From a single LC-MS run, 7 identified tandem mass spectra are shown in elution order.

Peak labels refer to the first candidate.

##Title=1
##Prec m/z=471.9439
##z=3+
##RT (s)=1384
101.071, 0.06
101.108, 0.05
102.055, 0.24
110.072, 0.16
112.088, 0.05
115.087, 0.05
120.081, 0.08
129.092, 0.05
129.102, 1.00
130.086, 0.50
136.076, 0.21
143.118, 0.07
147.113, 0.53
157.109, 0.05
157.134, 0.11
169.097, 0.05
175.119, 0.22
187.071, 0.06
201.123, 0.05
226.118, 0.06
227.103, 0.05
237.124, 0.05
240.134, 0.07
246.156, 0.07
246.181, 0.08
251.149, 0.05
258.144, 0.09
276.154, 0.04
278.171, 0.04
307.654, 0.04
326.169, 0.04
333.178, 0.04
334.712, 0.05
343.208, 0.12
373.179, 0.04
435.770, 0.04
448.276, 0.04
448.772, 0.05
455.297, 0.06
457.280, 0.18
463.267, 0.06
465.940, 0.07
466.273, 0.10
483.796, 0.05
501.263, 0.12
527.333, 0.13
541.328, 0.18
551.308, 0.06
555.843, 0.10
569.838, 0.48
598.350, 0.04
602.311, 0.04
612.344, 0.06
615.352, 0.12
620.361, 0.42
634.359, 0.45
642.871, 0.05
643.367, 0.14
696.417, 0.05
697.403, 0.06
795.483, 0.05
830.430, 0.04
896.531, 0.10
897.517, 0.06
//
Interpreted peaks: 147.113 [y1], 276.154 [y2], 333.178 [y3], 501.263 [y5], 602.311 [y6], 251.149 [b4 2+], 457.280 [b8 2+], 541.328 [b10 2+], 569.838 [b11 2+], 634.359 [b12 2+], 129.102 [y1-H2O], 130.086 [y1-NH3], 258.144 [y2-H2O], 696.417 [b6-NH3], 795.483 [b7-NH3], 896.531 [b8-NH3], 448.276 [b8-H2O 2+], 448.772 [b8-NH3 2+], 465.940 [precursor-H2O 3+], 466.273 [precursor-NH3 3+], 226.118 [internal PAG], 101.108 [immonium K], 102.055 [immonium E], 112.088 [immonium R-NH3]
Best hit: STRRVIVTPAGEK (99%)
Mods: none

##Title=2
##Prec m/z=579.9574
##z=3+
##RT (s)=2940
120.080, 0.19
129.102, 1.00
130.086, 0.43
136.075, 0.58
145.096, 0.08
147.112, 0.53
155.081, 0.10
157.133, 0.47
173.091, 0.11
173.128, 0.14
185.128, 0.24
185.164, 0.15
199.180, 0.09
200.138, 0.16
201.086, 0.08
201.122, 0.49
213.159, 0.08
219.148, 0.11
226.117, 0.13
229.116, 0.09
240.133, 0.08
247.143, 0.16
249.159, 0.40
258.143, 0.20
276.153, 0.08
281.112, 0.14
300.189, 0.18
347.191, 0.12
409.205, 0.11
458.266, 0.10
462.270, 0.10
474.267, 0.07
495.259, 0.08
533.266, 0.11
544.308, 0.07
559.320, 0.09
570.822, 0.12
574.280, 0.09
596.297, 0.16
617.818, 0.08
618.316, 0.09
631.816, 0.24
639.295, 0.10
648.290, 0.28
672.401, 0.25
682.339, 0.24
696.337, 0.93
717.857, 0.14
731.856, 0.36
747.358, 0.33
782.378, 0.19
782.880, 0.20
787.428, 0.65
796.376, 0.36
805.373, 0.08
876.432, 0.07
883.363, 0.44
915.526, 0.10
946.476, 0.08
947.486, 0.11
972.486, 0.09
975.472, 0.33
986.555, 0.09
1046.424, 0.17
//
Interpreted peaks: 147.112 [y1], 276.153 [y2], 347.191 [y3], 495.259 [b8 2+], 596.297 [b10 2+], 631.816 [b11 2+], 696.337 [b12 2+], 731.856 [b13 2+], 796.376 [b14 2+], 129.102 [y1-H2O], 130.086 [y1-NH3], 258.143 [y2-H2O], 972.486 [b8-NH3], 574.280 [precursor-NH3 3+], 136.075 [immonium Y]
Best hit: ARLARYEEMAAEAEK (99%)
Mods: none

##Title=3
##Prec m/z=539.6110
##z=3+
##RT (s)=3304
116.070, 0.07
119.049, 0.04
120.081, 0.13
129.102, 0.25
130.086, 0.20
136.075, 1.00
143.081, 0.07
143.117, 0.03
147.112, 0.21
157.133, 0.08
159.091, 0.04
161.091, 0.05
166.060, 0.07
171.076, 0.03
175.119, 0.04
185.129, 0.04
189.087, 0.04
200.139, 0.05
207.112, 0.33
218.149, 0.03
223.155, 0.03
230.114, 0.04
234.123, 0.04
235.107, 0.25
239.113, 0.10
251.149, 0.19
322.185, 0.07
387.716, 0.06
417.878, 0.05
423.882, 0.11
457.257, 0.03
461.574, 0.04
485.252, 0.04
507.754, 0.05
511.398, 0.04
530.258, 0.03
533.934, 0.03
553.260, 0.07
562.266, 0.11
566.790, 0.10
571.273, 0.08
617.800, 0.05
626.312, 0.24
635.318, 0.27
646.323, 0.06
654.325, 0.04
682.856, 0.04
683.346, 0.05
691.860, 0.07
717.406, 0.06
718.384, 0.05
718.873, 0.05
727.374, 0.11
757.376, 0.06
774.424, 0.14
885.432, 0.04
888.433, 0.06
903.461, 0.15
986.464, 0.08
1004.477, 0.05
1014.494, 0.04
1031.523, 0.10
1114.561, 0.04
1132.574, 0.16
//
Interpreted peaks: 147.112 [y1], 717.406 [y5], 774.424 [y6], 387.716 [y6 2+], 903.461 [y7], 1031.523 [y8], 1132.574 [y9], 566.790 [y9 2+], 635.318 [y10 2+], 423.882 [y10 3+], 691.860 [y11 2+], 461.574 [y11 3+], 727.374 [y12 2+], 235.107 [b2], 485.252 [b4], 129.102 [y1-H2O], 130.086 [y1-NH3], 1014.494 [y8-NH3], 507.754 [y8-NH3 2+], 1114.561 [y9-H2O], 626.312 [y10-H2O 2+], 682.856 [y11-H2O 2+], 683.346 [y11-NH3 2+], 234.123 [b4-H2O 2+], 207.112 [a2], 457.257 [a4], 533.934 [precursor-NH3 3+], 157.133 [internal AI-CO], 185.129 [internal AI], 223.155 [internal IH-CO], 230.114 [internal TQ], 239.113 [internal HT], 251.149 [internal IH], 322.185 [internal AIH], 136.075 [immonium Y], 159.091 [immonium W]
Best hit: YAIHTQEGWRLDK (99%)
Mods: none

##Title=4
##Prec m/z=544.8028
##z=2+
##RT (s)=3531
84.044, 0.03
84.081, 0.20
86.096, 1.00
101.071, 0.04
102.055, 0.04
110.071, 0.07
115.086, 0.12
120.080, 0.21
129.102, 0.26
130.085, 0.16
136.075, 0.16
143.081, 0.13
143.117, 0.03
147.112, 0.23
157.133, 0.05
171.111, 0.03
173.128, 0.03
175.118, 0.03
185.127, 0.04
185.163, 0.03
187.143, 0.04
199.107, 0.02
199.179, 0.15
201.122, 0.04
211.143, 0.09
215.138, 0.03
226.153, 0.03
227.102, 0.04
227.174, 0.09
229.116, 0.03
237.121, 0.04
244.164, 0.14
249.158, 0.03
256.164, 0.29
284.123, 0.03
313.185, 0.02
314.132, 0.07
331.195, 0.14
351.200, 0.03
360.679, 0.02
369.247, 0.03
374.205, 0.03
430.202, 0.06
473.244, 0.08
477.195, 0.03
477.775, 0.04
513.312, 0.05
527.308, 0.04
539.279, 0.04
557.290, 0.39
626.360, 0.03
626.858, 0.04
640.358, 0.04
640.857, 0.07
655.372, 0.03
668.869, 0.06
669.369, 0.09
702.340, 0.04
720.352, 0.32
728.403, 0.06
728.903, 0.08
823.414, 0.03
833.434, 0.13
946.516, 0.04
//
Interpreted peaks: 147.112 [y1], 244.164 [y2], 331.195 [y3], 557.290 [y5], 720.352 [y6], 360.679 [y6 2+], 833.434 [y7], 946.516 [y8], 143.081 [b2], 256.164 [b3], 369.247 [b4], 129.102 [y1-H2O], 130.085 [y1-NH3], 226.153 [y2-H2O], 313.185 [y3-H2O], 539.279 [y5-H2O], 702.340 [y6-H2O], 115.086 [a2], 157.133 [internal AL-CO], 185.127 [internal AL], 199.107 [internal PE-CO], 199.179 [internal LL-CO], 227.102 [internal PE], 227.174 [internal LL], 314.132 [internal PES], 374.205 [internal LYP], 477.195 [internal YPES], 84.044 [immonium E-H2O], 84.081 [immonium K-NH3], 86.096 [immonium L/I], 102.055 [immonium E], 136.075 [immonium Y]
Best hit: AALLYPESPK (99%)
Mods: none

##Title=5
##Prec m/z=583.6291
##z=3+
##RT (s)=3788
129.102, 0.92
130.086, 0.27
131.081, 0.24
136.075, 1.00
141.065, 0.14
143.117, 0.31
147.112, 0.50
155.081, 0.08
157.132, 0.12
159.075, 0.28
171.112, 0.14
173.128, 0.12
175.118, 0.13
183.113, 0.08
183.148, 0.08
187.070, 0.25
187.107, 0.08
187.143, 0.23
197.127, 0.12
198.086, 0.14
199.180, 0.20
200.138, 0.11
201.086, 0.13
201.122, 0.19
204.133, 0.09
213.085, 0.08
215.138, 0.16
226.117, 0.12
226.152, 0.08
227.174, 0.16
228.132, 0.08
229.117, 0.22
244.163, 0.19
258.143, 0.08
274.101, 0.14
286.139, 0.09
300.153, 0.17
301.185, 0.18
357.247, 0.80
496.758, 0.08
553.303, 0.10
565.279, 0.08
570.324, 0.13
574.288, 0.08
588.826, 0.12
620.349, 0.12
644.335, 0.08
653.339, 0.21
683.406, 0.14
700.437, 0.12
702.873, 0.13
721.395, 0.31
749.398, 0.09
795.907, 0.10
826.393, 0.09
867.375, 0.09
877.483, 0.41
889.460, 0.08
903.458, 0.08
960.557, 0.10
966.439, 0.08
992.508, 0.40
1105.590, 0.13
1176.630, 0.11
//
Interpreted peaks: 147.112 [y1], 244.163 [y2], 620.349 [y5], 721.395 [y6], 877.483 [y8], 992.508 [y9], 496.758 [y9 2+], 1105.590 [y10], 553.303 [y10 2+], 1176.630 [y11], 653.339 [y12 2+], 702.873 [y13 2+], 795.907 [y15 2+], 159.075 [b2], 129.102 [y1-H2O], 130.086 [y1-NH3], 226.152 [y2-H2O], 644.335 [y12-H2O 2+], 141.065 [b2-H2O], 198.086 [b3-H2O], 131.081 [a2], 173.128 [internal VT-CO], 183.113 [internal VT-H2O], 187.070 [internal GE], 201.086 [internal EA], 201.122 [internal VT], 229.117 [internal EV], 258.143 [internal GVT], 274.101 [internal SGE], 286.139 [internal GEV], 300.153 [internal VEA], 136.075 [immonium Y]
Best hit: ASGEVEAIDGVTGRYPK (99%)
Mods: none

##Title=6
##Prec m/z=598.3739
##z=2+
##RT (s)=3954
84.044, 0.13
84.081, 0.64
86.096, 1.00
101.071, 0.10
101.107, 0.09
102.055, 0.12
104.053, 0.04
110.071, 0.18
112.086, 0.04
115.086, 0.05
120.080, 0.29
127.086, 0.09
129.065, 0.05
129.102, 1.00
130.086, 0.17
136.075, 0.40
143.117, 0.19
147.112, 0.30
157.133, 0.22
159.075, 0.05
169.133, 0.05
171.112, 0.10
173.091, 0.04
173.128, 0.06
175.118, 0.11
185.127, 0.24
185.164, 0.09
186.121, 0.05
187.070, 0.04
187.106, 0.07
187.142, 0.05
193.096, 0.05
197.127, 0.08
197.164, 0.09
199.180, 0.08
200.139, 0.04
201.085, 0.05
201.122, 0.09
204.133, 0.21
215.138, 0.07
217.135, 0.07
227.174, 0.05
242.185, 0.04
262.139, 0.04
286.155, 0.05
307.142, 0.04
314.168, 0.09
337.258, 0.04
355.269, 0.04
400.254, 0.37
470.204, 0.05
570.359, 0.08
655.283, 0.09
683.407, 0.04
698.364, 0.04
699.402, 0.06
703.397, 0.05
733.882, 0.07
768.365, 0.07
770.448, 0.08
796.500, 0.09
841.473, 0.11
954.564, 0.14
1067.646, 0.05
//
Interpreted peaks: 147.112 [y1], 204.133 [y2], 400.254 [y4], 570.359 [y6], 699.402 [y7], 770.448 [y8], 841.473 [y9], 954.564 [y10], 1067.646 [y11], 242.185 [b2], 355.269 [b3], 683.407 [b7], 796.500 [b8], 129.102 [y1-H2O], 130.086 [y1-NH3], 186.121 [y2-H2O], 187.106 [y2-NH3], 337.258 [b3-H2O], 101.107 [a1], 84.044 [immonium E-H2O], 84.081 [immonium K-NH3], 86.096 [immonium L/I], 102.055 [immonium E]
Best hit: KLLAAEGLPVGK (99%)
Mods: none

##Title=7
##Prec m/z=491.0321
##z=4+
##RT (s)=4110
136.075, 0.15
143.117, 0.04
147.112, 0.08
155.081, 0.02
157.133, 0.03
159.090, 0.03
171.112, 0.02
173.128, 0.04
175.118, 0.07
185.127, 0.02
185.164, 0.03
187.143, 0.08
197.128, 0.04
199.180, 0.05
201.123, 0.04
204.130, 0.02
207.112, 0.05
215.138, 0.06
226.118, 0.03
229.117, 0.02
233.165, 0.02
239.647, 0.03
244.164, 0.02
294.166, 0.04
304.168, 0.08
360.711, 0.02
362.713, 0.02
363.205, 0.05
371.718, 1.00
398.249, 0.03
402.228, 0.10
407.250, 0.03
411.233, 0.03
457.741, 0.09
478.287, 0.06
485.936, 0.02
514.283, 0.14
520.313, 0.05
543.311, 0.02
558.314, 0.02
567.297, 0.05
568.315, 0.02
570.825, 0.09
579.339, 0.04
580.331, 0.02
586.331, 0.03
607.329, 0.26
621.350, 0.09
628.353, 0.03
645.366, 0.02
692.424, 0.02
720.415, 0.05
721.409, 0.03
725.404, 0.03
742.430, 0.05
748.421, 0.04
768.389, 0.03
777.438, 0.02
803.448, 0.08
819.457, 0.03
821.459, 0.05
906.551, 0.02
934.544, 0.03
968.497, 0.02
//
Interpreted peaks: 175.118 [y1], 742.430 [y7], 371.718 [y7 2+], 457.741 [y9 2+], 514.283 [y10 2+], 570.825 [y11 2+], 621.350 [y12 2+], 294.166 [b2], 407.250 [b3], 204.130 [b3 2+], 478.287 [b4], 239.647 [b4 2+], 607.329 [b5], 304.168 [b5 2+], 720.415 [b6], 360.711 [b6 2+], 821.459 [b7], 411.233 [b7 2+], 934.544 [b8], 628.353 [y6-NH3], 725.404 [y7-NH3], 362.713 [y7-H2O 2+], 363.205 [y7-NH3 2+], 803.448 [b7-H2O], 402.228 [b7-H2O 2+], 906.551 [a8], 143.117 [internal LG-CO], 155.081 [internal PG], 157.133 [internal IA-CO], 171.112 [internal LG], 185.127 [internal IA], 187.143 [internal IT-CO], 197.128 [internal IT-H2O], 215.138 [internal IT], 226.118 [internal PGA], 568.315 [internal PGAVSR]
Best hit: RHIAEITLLGDPGAVSRR (99%)
Mods: none

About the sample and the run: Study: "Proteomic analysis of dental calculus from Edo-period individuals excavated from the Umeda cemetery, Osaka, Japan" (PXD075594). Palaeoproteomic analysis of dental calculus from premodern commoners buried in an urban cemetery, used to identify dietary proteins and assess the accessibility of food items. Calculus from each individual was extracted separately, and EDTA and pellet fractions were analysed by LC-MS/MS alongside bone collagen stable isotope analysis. The sample: organism: Homo sapiens; material: dental calculus (archaeological). Proteins were cut into peptides with trypsin. Which instrument and fragmentation? Q Exactive Plus and HCD.